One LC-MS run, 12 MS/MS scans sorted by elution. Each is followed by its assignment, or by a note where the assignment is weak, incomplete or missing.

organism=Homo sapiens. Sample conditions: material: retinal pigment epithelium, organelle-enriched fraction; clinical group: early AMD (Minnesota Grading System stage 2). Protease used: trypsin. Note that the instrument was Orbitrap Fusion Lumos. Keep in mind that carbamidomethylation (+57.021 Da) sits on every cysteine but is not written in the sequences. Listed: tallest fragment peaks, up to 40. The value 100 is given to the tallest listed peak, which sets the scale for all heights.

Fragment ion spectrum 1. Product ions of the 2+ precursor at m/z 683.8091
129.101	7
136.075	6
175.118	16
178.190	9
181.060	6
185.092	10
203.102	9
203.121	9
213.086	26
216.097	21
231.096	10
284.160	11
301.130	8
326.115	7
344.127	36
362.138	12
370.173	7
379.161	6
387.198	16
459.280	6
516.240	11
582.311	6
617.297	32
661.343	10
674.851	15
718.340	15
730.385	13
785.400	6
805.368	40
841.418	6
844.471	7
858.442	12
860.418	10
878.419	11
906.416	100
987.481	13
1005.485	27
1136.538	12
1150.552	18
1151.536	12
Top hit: ETMVTSTTEPS[Formyl]R
P(correct): 90%
Modified residues: formylation on S11; Chemical formula: C54H91N15O24S; Matched intensity: 55%; Bonds covered: 8 of 11; Residues the ladder does not order: E1-T2, P10-S11
Peaks accounted for: y1 175.118 | y3 387.198 | y4 516.240 | y6 718.340 | y7 805.368 | y8 906.416 | y9 1005.485 | b2 231.096 | b3 362.138 | y3-NH3 370.173 | y9-H2O 987.481 | b2-H2O 213.086 | b3-H2O 344.127 | a2 203.102

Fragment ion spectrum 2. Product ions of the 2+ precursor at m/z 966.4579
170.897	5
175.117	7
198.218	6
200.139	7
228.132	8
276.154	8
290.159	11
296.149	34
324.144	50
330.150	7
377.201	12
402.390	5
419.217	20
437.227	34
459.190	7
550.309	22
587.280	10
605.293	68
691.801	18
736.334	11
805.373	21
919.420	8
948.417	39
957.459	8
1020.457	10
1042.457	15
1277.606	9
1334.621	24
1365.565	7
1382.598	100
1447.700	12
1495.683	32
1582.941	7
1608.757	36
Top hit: HWILPQDYD[Dehydrated]HAQAEAR
P(correct): 30%
Close rivals: none of these [70%]
Peaks accounted for: y1 175.117 | y9 1042.457 | y12 1382.598 | y12++ 691.801 | y13 1495.683 | y14 1608.757 | b2 324.144 | b3 437.227 | b4 550.309 | y12-NH3 1365.565 | b3-H2O 419.217 | a2 296.149 | p-H2O++ 957.459

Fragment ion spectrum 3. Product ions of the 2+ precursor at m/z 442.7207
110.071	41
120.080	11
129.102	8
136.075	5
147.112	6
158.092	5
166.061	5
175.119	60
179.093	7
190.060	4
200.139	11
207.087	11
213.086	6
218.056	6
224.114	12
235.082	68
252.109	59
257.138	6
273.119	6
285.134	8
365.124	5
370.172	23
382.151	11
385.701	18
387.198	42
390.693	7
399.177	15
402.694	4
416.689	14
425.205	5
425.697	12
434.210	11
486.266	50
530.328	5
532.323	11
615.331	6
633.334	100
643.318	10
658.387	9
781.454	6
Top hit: NHFVPDR
P(correct): 99%
Modified residues: none; Chemical formula: C39H57N13O11; Matched intensity: 78%; Bonds covered: 5 of 6; Residues the ladder does not order: P5-D6
Peaks accounted for: y1 175.119 | y3 387.198 | y4 486.266 | y5 633.334 | y6++ 385.701 | b2 252.109 | b3 399.177 | y1-NH3 158.092 | y2-NH3 273.119 | y3-NH3 370.172 | b2-NH3 235.082 | b3-NH3 382.151 | a2 224.114 | p-NH3++ 434.210 | PD internal 213.086 | HF-CO internal 257.138 | HF internal 285.134 | immonium H 110.071 | immonium F 120.080

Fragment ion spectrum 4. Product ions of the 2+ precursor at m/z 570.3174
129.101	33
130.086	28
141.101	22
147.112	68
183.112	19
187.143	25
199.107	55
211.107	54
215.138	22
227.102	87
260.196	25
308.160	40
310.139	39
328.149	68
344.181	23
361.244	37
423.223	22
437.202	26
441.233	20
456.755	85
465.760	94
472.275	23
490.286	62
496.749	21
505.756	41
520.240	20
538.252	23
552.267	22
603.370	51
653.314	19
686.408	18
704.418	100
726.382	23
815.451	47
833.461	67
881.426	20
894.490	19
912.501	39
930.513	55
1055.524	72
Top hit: no confident match

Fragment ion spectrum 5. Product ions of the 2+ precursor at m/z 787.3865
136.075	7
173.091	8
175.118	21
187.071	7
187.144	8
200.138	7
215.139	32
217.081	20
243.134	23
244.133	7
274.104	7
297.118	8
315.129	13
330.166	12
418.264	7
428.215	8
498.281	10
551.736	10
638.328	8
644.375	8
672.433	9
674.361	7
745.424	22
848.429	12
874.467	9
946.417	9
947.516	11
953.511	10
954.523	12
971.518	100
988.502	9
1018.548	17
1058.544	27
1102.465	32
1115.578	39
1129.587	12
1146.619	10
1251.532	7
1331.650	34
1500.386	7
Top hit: LESEGSPETLT[Formyl]NLR
P(correct): 80%
Close rivals: none of these [20%]
Peaks accounted for: y1 175.118 | y5 644.375 | y6 745.424 | y7 874.467 | y8 971.518 | y9 1058.544 | y10 1115.578 | y12 1331.650 | b2 243.134 | b3 330.166 | y8-H2O 953.511 | a2 215.139 | EG internal 187.071 | ES internal 217.081 | SEG internal 274.104

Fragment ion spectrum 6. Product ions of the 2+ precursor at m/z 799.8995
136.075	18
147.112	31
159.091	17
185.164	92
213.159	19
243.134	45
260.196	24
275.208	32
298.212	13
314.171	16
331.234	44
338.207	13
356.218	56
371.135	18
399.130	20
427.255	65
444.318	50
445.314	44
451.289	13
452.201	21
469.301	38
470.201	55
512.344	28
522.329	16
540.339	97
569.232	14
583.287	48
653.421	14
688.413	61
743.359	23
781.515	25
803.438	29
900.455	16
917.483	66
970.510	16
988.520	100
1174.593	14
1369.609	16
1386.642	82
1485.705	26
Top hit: IVD[Dehydrated]DWANDGWGLKK
P(correct): 45%
Close rivals: IVDD[Dehydrated]WANDGWGLKK [45%]
The peaks do not settle the modification site.
Peaks accounted for (top candidate): y1 147.112 | y2 275.208 | y4 445.314 | y6 688.413 | y7 803.438 | y8 917.483 | y9 988.520 | y10 1174.593 | y12 1386.642 | y13 1485.705 | y13++ 743.359 | b2 213.159 | y8-NH3 900.455 | y9-H2O 970.510 | y12-NH3 1369.609 | a2 185.164 | D[Dehydrated]DW internal 399.130 | immonium W 159.091

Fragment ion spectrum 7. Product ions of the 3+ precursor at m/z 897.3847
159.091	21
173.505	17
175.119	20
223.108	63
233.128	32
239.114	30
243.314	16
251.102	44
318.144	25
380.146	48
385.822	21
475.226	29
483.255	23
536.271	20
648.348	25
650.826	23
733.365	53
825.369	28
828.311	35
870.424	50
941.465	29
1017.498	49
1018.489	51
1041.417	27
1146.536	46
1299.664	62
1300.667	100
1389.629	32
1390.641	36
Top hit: HTCEQGDGVGPYGWEFHD[Dehydrated]GLSFGR
P(correct): 30%
Close rivals: HTCEQGDGVGPYGWEFHDGLS[Dehydrated]FGR [10%]; none of these [60%]
The peaks do not settle the modification site.
Peaks accounted for (top candidate): y1 175.119 | y7 733.365 | y8 870.424 | y9 1017.498 | y10 1146.536 | y12 1389.629 | y14++ 825.369 | b2 239.114 | b10 1041.417 | GPY internal 318.144 | immonium W 159.091 | y12 M+1 1390.641

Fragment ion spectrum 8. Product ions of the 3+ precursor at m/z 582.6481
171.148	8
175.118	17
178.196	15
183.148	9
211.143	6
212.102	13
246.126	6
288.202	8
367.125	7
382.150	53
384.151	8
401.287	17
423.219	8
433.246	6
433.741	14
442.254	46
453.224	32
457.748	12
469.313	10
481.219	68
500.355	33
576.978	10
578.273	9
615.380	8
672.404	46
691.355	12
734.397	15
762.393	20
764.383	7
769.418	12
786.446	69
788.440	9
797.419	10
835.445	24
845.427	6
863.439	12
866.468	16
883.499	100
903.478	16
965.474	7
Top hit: FD[Dehydrated]HVPLATPNGDVLIR
P(correct): 85%
Close rivals: none of these [15%]
Modified residues: dehydration on D2; Chemical formula: C80H124N22O22; Matched intensity: 87%; Bonds covered: 13 of 15; Residues the ladder does not order: F1-H3
Peaks accounted for: y1 175.118 | y2 288.202 | y3 401.287 | y4 500.355 | y5 615.380 | y6 672.404 | y7 786.446 | y8 883.499 | y8++ 442.254 | b3 382.150 | b4 481.219 | b5 578.273 | b6 691.355 | b7 762.393 | b8 863.439 | y7-NH3 769.418 | y8-NH3 866.468 | y8-H2O++ 433.246 | y8-NH3++ 433.741 | b8-H2O 845.427 | b8-H2O++ 423.219 | a4 453.224 | a7 734.397 | a8 835.445 | p-NH3+++ 576.978 | PL-CO internal 183.148 | PL internal 211.143 | PN internal 212.102 | PNGD internal 384.151

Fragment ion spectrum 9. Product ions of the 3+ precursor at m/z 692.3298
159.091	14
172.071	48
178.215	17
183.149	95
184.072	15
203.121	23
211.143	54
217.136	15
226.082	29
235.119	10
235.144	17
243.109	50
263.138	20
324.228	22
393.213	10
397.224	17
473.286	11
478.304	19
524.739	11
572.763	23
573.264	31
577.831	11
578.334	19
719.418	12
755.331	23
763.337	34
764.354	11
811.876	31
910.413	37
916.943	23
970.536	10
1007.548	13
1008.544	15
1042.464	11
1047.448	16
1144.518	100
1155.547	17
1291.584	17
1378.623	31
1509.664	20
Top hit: NGAPIIMSFPHFYQAD[Dehydrated]ER
P(correct): 75%
Close rivals: NGAPIIMSFPHFYQADE[Dehydrated]R [5%]; none of these [20%]
The peaks do not settle the modification site.
Peaks accounted for (top candidate): y6 763.337 | y7 910.413 | y9 1144.518 | y9++ 572.763 | y10 1291.584 | y11 1378.623 | y12 1509.664 | y12++ 755.331 | y13++ 811.876 | y15++ 916.943 | b2 172.071 | b3 243.109 | b3-NH3 226.082 | PI-CO internal 183.149 | PI internal 211.143 | PH internal 235.119 | PII internal 324.228 | y9++ M+1 573.264

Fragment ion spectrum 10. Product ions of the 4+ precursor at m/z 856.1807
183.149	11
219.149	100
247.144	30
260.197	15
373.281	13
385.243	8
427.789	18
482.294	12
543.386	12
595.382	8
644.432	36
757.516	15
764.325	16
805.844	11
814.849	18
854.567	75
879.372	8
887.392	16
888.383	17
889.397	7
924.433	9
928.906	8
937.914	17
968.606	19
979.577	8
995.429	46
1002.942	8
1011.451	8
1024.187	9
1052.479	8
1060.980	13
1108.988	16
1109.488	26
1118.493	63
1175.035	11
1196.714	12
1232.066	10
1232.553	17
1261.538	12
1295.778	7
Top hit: unassigned

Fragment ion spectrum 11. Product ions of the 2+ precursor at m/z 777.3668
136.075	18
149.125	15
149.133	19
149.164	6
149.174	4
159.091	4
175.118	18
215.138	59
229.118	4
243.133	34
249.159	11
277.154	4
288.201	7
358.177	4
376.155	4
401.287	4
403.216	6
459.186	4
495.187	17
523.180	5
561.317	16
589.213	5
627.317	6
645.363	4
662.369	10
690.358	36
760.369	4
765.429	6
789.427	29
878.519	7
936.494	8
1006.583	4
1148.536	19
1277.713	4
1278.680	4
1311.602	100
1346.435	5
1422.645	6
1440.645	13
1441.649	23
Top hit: IEYD[Dehydrated]DFVECLLR
P(correct): 45%
Close rivals: IEYDD[Dehydrated]FVECLLR [45%]
The peaks do not settle the modification site.
Peaks accounted for (top candidate): y1 175.118 | y2 288.201 | y3 401.287 | y4 561.317 | y5 690.358 | y6 789.427 | y7 936.494 | y9 1148.536 | y10 1311.602 | y11 1440.645 | b2 243.133 | y11-H2O 1422.645 | a2 215.138 | VE internal 229.118 | D[Dehydrated]DFV internal 459.186 | YD[Dehydrated]DF internal 523.180 | immonium Y 136.075

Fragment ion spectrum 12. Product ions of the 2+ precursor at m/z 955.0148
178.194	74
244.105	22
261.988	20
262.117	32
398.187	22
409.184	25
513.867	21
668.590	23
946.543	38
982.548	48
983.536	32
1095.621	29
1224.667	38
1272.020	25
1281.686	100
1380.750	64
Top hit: GWATLVGEITAGNLLHTR
P(correct): 90%
Modified residues: none; Chemical formula: C85H137N25O25; Matched intensity: 53%; Bonds covered: 6 of 17; Residues the ladder does not order: G1-W2, A3-L5, T10-R18
Peaks accounted for: y9 982.548 | y10 1095.621 | y11 1224.667 | y12 1281.686 | y13 1380.750 | b2 244.105 | b4-H2O 398.187